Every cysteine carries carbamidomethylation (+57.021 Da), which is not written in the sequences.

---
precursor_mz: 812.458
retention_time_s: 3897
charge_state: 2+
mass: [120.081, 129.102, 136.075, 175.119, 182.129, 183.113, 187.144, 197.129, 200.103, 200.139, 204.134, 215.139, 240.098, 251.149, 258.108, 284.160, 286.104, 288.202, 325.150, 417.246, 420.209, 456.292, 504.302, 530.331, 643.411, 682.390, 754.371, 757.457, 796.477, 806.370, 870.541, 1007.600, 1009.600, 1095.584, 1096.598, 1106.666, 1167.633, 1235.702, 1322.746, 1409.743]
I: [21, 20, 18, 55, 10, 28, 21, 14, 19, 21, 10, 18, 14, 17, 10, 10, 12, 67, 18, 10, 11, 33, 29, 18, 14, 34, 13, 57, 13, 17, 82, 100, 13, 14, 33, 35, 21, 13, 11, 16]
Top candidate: LTSSEVHLNILEIR 0.99
Mods: none
Elemental formula: C71H122N20O23
Calculated monoisotopic mass: 1622.8992 Da
Share of listed intensity explained: 59%
Observed mass: 1622.901 Da
Fragment assignments: {"y1": 175.119, "a2": 187.144, "b2-18": 197.129, "b2": 215.139, "internal HL": 251.149, "b3-18": 284.160, "y2": 288.202, "y3": 417.246, "y8^2": 504.302, "y4": 530.331, "y5": 643.411, "b7": 754.371, "y6": 757.457, "y7": 870.541, "y8": 1007.600, "y9": 1106.666, "y10": 1235.702, "y11": 1322.746}

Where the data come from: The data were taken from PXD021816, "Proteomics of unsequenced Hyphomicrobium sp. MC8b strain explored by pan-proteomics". This sample is of Hyphomicrobium sp. MC8b origin. Proteolysis: trypsin. MS instrument: Q Exactive HF.